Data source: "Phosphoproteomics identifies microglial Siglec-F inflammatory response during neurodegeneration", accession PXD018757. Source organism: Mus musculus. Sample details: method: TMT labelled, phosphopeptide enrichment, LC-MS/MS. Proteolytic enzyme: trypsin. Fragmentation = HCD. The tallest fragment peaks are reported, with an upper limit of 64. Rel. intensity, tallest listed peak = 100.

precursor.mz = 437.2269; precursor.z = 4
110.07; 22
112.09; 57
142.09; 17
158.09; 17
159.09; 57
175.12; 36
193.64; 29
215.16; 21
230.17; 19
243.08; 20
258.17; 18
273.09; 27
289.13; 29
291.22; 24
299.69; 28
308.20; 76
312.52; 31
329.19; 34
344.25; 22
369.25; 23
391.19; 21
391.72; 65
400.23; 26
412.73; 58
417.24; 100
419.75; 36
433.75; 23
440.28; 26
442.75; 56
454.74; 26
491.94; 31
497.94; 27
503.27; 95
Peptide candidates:
1) [TMT6plex]-RAWPGS[Phospho]PERAPGR	99%
PTMs: a TMT 6/10/11-plex tag on the N-terminus and phosphorylation on S6 | Molecular formula: C70[13C]4H118N24[15N]O22P | Theoretical neutral mass: 1744.8725 Da | Precursor mass error: +3.4 ppm | Explained intensity: 47% | From protein: Voltage-dependent P/Q-type calcium channel subunit alpha-1A (Cacna1a, P97445) | Residues: 862-874 | Taxon: Mus musculus | Neutral mass: 1744.878 Da
Fragment annotation:
503.27 → y10-H3PO4^2
391.72 → y7^2
412.73 → precursor-H3PO4^4
159.09 → Imm-W
112.09 → Imm-R-NH3
175.12 → y1
329.19 → y3
193.64 → b1^2
440.28 → b2-NH3
454.74 → y9-H3PO4^2
400.23 → y4
433.75 → b6-H3PO4^2
230.17 → tag ion
158.09 → y1-NH3